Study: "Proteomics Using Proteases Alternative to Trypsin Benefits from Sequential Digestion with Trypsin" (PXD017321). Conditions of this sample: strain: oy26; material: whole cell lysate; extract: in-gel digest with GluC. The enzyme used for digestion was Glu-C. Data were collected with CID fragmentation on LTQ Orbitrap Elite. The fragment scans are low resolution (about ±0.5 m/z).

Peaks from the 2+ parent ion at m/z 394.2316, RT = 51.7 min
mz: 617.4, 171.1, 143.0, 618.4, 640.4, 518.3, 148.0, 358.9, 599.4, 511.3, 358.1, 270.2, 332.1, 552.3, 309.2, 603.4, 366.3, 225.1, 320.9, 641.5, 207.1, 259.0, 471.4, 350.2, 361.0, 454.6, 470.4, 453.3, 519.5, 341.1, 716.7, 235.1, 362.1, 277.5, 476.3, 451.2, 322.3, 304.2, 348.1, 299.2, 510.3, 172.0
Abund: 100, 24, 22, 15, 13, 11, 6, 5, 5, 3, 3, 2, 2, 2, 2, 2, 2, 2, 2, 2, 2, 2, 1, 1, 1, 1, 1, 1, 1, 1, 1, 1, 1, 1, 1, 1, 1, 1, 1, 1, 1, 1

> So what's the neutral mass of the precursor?
That works out to 786.449 Da: (m/z − 1.00728) × 2.

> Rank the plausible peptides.
AVVKIEE
How sure: firm, 99%

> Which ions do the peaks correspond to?
143.0 = a2, 148.0 = y1, 171.1 = b2, 270.2 = b3, 309.2 = y5²⁺, 358.9 = y6²⁺, 511.3 = b5, 518.3 = y4, 519.5 = y4 13C, 599.4 = y5-H2O, 617.4 = y5, 618.4 = y5 13C, 640.4 = b6, 641.5 = b6 13C

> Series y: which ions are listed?
y1, y4, y5 and y6.

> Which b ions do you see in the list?
b2, b3, b5 and b6.

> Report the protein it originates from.
Protein gar2 (gar2, P41891), residues 152 to 158.

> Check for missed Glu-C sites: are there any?
The sequence shows 1: after E6.